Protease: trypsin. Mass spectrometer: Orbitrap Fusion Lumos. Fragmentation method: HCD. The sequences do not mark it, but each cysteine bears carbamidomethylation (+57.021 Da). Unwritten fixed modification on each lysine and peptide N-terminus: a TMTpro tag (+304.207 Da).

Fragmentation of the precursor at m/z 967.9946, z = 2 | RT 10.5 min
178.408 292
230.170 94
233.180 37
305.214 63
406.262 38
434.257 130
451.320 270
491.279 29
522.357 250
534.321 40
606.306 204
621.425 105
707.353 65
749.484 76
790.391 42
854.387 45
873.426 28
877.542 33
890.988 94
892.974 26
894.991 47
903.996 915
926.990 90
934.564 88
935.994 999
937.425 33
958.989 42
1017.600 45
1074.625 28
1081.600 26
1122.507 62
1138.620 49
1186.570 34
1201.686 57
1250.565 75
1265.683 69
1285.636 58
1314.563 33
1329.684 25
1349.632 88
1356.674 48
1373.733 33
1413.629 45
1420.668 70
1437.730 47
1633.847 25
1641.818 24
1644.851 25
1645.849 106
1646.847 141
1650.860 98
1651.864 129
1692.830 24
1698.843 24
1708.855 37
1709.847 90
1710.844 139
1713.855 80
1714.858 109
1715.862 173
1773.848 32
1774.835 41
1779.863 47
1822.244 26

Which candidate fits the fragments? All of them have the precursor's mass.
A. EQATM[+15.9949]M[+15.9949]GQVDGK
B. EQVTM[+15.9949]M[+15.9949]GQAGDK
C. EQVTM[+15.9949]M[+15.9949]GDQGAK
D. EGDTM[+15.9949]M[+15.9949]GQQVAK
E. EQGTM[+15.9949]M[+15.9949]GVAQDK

D, peptide EGDTM[+15.9949]M[+15.9949]GQQVAK. The b and y ion matches total 2 for A, 2 for B, 4 for C, 15 for D and 2 for E.

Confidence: 0.99
Annotation: {"whole tag": 305.214, "a1+": 406.262, "b1+": 434.257, "y1+": 451.320, "b2+": 491.279, "y2+": 522.357, "b3+": 606.306, "y3+": 621.425, "b4+": 707.353, "y4+": 749.484, "b5-CH4SO+": 790.391, "b5+": 854.387, "y5+": 877.542, "y6+": 934.564, "p-CH4SO++": 935.994, "b6-CH4SO+": 937.425, "p-H2O++": 958.989, "y7-CH4SO+": 1017.600, "y7+": 1081.600, "b8-CH4SO+": 1122.507, "b9-CH4SO+": 1250.565, "y9-CH4SO+": 1265.683, "b9+": 1314.563, "y9+": 1329.684, "b10-CH4SO+": 1349.632, "b10+": 1413.629, "b11-CH4SO+": 1420.668, "y11-CH4SO+": 1437.730}